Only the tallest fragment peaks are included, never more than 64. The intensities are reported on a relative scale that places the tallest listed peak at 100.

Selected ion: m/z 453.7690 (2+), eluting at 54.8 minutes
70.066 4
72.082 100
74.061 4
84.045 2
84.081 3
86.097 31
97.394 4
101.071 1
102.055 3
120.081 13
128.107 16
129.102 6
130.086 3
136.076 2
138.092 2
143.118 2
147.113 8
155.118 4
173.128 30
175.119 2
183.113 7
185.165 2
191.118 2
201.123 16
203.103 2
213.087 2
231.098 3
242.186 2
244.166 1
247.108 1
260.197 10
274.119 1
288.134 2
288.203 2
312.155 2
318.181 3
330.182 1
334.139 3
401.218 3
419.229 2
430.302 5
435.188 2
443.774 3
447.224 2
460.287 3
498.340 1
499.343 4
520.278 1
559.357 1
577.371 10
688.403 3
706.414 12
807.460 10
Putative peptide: VTEFGILK
Estimated probability: 0.99
PTMs: none
Error: +1.4 ppm
Matched intensity: 81%
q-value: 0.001
Protein: Glucose-6-phosphate isomerase (PLOB_00034499, A0ABN8P0V6)
Protein's organism: Porites lobata
Order not fixed by the main ion series: G5-I6
Assignments: imm(V) 72.082, imm(L/I) 86.097, a2 173.128, b2 201.123, imm(F) 120.081, y6 706.414, y5 577.371, y7 807.460, y2 260.197, y1 147.113, b2-H2O 183.113, y1-H2O 129.102, y4 430.302, imm(T) 74.061, y1-NH3 130.086, y6-H2O 688.403, int(TE) 231.098, imm(K-NH3) 84.081, int(FGI) 318.181, int(EFG) 334.139, imm(E) 102.055, y2-H2O 242.186, int(TEFG) 435.188, int(TE-CO) 203.103, int(EFGI) 447.224, imm(E-H2O) 84.045, b3-H2O 312.155, int(TE-H2O) 213.087

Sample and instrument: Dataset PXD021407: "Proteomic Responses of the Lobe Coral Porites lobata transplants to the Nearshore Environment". Sample organism: Porites lobata. Coral host S9 fraction in 6 M urea, centrifuged to remove zooxanthellae; reduced, alkylated, trypsin-digested; nanoLC C18 (5-35% acetonitrile, 90 min) on Q Exactive, top-20 DDA, triplicate injections, QC every 5th injection. Experimental condition: material: coral fragment; extract: host S9 post-mitochondrial protein fraction, tryptic digest. The enzyme used for digestion was trypsin. Instrument and fragmentation method: Q Exactive, HCD.